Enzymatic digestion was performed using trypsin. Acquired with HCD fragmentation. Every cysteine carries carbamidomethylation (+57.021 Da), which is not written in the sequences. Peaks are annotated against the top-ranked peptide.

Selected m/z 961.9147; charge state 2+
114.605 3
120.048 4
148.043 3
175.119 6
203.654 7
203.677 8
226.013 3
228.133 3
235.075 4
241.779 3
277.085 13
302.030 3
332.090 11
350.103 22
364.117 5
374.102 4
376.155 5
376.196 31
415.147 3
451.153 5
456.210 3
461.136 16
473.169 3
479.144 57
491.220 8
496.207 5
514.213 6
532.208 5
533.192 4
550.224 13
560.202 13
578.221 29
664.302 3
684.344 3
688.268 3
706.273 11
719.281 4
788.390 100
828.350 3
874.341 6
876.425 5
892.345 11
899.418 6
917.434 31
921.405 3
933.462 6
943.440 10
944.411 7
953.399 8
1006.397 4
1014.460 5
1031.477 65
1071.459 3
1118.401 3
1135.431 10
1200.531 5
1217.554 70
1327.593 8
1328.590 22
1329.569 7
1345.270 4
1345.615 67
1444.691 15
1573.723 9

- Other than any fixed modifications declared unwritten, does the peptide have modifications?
  Yes. To report: oxidation on M3.

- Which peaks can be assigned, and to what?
  175.119 y1 | 228.133 int. VQ | 235.075 int. SM[Oxidation] | 277.085 int. M[Oxidation]E | 332.090 b3-H2O | 350.103 b3 | 364.117 int. SM[Oxidation]E | 376.155 int. M[Oxidation]EV | 376.196 y4 | 415.147 b4-CH4SO | 451.153 a4 | 461.136 b4-H2O | 479.144 b4 | 491.220 y5 | 514.213 b5-CH4SO | 560.202 b5-H2O | 578.221 b5 | 664.302 y12-H2O^2 | 688.268 b6-H2O | 706.273 b6 | 788.390 y8 | 828.350 b7-CH4SO | 874.341 b7-H2O | 892.345 b7 | 899.418 y9-H2O | 917.434 y9 | 953.399 precursor-NH3^2 | 1006.397 b8 | 1014.460 y10-NH3 | 1031.477 y10 | 1118.401 b9-NH3 | 1135.431 b9 | 1200.531 y11-NH3 | 1217.554 y11 | 1327.593 y12-H2O | 1328.590 y12-NH3 | 1345.615 y12 | 1444.691 y13 | 1573.723 y14

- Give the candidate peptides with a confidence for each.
  DSM[Oxidation]EVQWNEPISDGGSR
Probability correct: 99%

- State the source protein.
  Titin (TTN, Q8WZ42), residues 23282 to 23298.

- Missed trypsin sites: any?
  Zero.

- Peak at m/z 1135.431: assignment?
  What appears at m/z 1135.431 is b9, namely the first 9 residues (DSMEVQWNE), charge 1+.

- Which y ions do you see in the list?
  y1, y4, y5, y8, y9, y10, y11, y12, y13 and y14.